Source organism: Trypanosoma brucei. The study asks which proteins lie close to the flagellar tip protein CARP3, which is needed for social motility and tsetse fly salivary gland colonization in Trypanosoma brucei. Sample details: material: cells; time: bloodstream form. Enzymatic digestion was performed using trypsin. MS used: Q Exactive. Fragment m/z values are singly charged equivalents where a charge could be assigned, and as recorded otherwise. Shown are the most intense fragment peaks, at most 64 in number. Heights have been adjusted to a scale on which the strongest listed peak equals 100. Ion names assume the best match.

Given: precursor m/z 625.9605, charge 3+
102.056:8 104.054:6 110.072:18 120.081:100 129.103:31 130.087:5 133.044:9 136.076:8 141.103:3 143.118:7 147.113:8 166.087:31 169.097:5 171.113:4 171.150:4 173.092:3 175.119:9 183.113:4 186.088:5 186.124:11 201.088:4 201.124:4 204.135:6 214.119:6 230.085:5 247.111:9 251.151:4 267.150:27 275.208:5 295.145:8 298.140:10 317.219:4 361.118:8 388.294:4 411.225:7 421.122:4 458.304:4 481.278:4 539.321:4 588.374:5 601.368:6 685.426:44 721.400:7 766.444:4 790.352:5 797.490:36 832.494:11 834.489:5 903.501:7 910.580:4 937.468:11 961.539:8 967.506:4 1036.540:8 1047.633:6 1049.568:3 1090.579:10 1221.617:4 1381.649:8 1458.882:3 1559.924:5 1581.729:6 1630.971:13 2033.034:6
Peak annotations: {"102.056": "imm(E)", "104.054": "imm(M)", "120.081": "imm(F)", "129.103": "y1-H2O", "130.087": "y1-NH3", "133.044": "imm(C(cam))", "141.103": "internal PA-CO", "147.113": "y1", "169.097": "internal PA", "173.092": "internal AE-CO", "201.088": "internal AE", "267.150": "a2", "275.208": "y2", "295.145": "b2", "298.140": "internal PAE", "361.118": "internal AEC[Carbamidomethyl]", "388.294": "y3", "411.225": "internal PAEL", "421.122": "internal EC[Carbamidomethyl]M", "481.278": "y8++", "539.321": "internal PAELK", "588.374": "y5", "685.426": "y6", "832.494": "y7", "961.539": "y8", "1090.579": "y9", "1221.617": "y10", "1381.649": "y11", "1581.729": "y13"}
Candidate: FFAEC[Carbamidomethyl]MEEFPAELKK (prob. 0.99)
Modifications: carbamidomethylation on C5
Calculated mass: 1874.8583 Da
Precursor error: +0.7 ppm
Explained intensity: 57%
Protein match: Syntaxin binding protein 1, putative (Tb09.160.0780, Q38FW1)
Protein positions: 310-324
Measured neutral mass: 1874.860 Da
Order taken from the database: A3-E4, A11-E12